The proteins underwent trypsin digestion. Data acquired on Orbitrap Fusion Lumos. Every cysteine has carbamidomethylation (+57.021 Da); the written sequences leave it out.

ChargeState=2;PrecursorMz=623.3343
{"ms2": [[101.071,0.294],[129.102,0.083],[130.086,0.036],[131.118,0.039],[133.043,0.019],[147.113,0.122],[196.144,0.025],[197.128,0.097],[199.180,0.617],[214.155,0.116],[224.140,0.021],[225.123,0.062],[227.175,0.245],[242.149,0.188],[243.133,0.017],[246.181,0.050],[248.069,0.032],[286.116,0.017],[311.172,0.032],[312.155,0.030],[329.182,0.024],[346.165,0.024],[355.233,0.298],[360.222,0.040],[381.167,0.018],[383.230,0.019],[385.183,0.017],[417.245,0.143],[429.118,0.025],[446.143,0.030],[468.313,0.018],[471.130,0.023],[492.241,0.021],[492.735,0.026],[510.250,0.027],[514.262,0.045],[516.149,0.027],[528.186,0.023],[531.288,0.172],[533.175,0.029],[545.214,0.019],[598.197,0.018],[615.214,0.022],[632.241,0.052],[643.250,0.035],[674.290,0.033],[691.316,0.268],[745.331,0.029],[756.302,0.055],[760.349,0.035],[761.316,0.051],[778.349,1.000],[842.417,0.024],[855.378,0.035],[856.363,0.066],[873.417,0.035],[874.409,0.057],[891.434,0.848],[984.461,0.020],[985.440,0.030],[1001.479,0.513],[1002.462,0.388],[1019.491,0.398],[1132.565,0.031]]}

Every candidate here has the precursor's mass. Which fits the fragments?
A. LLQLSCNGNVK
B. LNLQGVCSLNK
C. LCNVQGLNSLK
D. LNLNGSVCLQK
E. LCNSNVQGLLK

Answer A: LLQLSCNGNVK.

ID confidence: firm
Explained peaks: immonium Q (101.071); y1-H2O (129.102); y1-NH3 (130.086); immonium C(cam) (133.043); y1 (147.113); a2 (199.180); int(LQ-CO) (214.155); b2 (227.175); int(LQ) (242.149); y2 (246.181); int(SC) (248.069); int(NGN) (286.116); int(QLS-H2O) (311.172); int(QLS) (329.182); y6++ (346.165); b3 (355.233); y3 (360.222); y7-NH3++ (381.167); int(NGNV) (385.183); y4 (417.245); int(CNGN) (446.143); b4 (468.313); y9++ (510.250); y5-NH3 (514.262); y5 (531.288); y6-NH3 (674.290); y6 (691.316); y7-NH3 (761.316); y7 (778.349); y8-H2O (873.417); y8-NH3 (874.409); y8 (891.434); y9-H2O (1001.479); y9-NH3 (1002.462); y9 (1019.491)